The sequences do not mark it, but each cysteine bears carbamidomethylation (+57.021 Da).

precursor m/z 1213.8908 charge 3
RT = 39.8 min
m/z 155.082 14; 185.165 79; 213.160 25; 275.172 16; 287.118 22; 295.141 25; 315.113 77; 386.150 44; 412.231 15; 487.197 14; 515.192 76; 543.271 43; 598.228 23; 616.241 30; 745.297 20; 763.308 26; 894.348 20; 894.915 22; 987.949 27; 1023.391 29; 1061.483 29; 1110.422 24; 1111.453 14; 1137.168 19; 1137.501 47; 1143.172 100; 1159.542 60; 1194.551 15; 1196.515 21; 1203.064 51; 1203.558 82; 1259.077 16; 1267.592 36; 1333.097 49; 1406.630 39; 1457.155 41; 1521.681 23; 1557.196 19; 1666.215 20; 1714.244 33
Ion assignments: 155.082 -> internal PG, 185.165 -> a_2+, 213.160 -> b_2+, 275.172 -> y_2+, 315.113 -> internal PGC, 386.150 -> internal PGCA, 412.231 -> y_3+, 515.192 -> internal PGCAE, 543.271 -> y_4+, 616.241 -> internal PGCAET, 894.915 -> y_16++, 987.949 -> y_18++, 1061.483 -> y_19++, 1143.172 -> y_31+++, 1159.542 -> y_21++, 1194.551 -> y_22-NH3++, 1203.064 -> y_22++, 1203.558 -> y_22++ isotope, 1259.077 -> y_23-NH3++, 1267.592 -> y_23++, 1333.097 -> y_24++, 1406.630 -> y_25++, 1457.155 -> y_26++, 1521.681 -> y_27++, 1557.196 -> y_28++, 1714.244 -> y_31++
Best hit: VIPGCAETFMESPVFGEGQGQGQSQGFRDMHQK
ID confidence: probable
Competing matches: nothing close
Modifications: only the fixed ones
Elemental formula: C155H235N45O51S3
Calculated monoisotopic mass: 3638.6341 Da
Precursor error: +4.5 ppm
Bonds covered: 15 of 32
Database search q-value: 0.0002
Protein match: 12S seed storage protein CRB (CRB, P15456)
Organism: Arabidopsis thaliana
Measured neutral mass: 3638.651 Da
Stretches of unproven order: V1-I2, P3-C5, P13-V14, G16-E17, G18-D29, Q32-K33

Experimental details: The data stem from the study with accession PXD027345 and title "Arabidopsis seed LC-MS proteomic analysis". This one is from Arabidopsis thaliana. The study follows total protein levels in Arabidopsis seeds at five physiological stages of germination: dry seed and 6, 26, 48 and 72 hours after imbibition, each in three biological replicates. The proteome was compared with total and polysome-associated mRNA from the same extracts to test whether changes in polysome association precede changes in protein abundance. Sample conditions: strain: Columbia-0; material: germinating seeds; genotype: wild type; extract: total protein, chloroform/methanol precipitation, tryptic digest. Digestion protease: trypsin. Instrument: Q Exactive HF (fragmentation by HCD).